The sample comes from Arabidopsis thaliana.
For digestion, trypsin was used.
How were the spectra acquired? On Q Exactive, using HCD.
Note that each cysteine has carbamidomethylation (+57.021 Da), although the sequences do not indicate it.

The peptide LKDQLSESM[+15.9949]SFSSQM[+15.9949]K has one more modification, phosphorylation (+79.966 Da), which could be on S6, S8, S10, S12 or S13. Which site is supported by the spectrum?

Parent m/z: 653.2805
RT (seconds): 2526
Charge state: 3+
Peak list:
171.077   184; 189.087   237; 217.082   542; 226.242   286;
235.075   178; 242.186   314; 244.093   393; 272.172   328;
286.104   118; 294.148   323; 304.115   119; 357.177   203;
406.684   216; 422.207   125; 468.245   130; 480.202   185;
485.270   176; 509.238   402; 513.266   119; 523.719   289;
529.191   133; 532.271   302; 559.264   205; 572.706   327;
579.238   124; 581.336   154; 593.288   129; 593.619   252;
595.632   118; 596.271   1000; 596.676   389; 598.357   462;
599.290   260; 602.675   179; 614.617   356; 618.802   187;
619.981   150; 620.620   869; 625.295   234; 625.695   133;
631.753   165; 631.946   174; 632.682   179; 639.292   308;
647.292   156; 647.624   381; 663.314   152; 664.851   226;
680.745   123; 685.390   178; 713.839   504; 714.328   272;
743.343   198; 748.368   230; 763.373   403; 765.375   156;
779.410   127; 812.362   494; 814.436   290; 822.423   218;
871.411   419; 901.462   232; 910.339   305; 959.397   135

The modification is placed on S10, which gives LKDQLSESM[+15.9949]S[+79.9663]FSSQM[+15.9949]K. There is a fit between y8^2 at 529.191, b8 at 901.462 and y7 at 910.339 and S10, and none between y8^2 at 529.191, b8 at 901.462 and y7 at 910.339 and S8. S10 accounts for y5 at 596.271 and y6 at 743.343, which S12 cannot do. Looking at y4 at 509.238, y5 at 596.271 and y6 at 743.343, the match is with S10, not with S13.

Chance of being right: 99%
Interpreted peaks:
  189.09 int(SE-28)
  217.08 int(SE)
  235.08 int(SM[+15.9949])
  242.19 b2
  244.09 int(DQ)
  286.10 int(SES-18)
  294.15 y2
  304.12 int(SES)
  357.18 int(DQL)
  406.68 y7-98^2
  422.21 y3
  468.25 b4-17
  480.20 y8-98^2
  485.27 b4
  509.24 y4
  523.72 y9-98^2
  529.19 y8^2
  532.27 y5-64
  559.26 b10-98^2
  572.71 y9^2
  581.34 b5-17
  596.27 y5
  598.36 b5
  620.62 prec-98^3
  631.75 y11-98^2
  631.95 prec-64^3
  680.75 y11^2
  685.39 b6
  743.34 y6
  812.36 y7-98
  814.44 b7
  901.46 b8
  910.34 y7
  959.40 y8-98